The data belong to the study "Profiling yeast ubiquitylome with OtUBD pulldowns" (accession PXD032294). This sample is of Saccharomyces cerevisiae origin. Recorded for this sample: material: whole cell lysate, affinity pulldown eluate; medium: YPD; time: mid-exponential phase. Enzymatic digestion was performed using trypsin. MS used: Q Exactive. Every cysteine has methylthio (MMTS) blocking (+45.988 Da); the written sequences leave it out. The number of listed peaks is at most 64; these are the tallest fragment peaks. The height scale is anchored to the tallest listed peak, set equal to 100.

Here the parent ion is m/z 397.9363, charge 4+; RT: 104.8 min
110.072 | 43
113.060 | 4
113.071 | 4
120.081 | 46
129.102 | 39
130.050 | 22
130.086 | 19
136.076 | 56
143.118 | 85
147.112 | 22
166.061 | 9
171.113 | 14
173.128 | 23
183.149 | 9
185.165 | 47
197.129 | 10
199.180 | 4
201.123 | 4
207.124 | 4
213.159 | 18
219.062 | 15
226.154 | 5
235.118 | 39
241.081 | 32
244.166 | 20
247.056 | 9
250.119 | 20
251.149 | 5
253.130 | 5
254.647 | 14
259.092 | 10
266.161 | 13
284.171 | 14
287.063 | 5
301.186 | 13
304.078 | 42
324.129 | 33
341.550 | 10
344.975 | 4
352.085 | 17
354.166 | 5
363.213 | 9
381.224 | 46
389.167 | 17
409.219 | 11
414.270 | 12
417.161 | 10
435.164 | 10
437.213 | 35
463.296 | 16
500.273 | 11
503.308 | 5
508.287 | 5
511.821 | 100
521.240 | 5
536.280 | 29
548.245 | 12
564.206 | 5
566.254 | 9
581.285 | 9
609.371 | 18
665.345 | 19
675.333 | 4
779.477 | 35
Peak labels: y1 (147.112); y2 (284.171); y3 (381.224); y5 (665.345); b2 (213.159); y1-H2O (129.102); y1-NH3 (130.086); y2-H2O (266.161); y3-H2O (363.213); y4-H2O (500.273); a2 (185.165); internal PCG (304.078); imm H (110.072); imm F (120.081); imm Y (136.076)
Top candidate: IVPCGMNYFHPHK
Match probability: 90%
Formula: C72H105N19O16S3
Theoretical neutral mass: 1587.7149 Da
Explained intensity: 36%
Bond coverage: 5 of 12
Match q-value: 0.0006
Organism: Saccharomyces cerevisiae
Observed mass: 1587.716 Da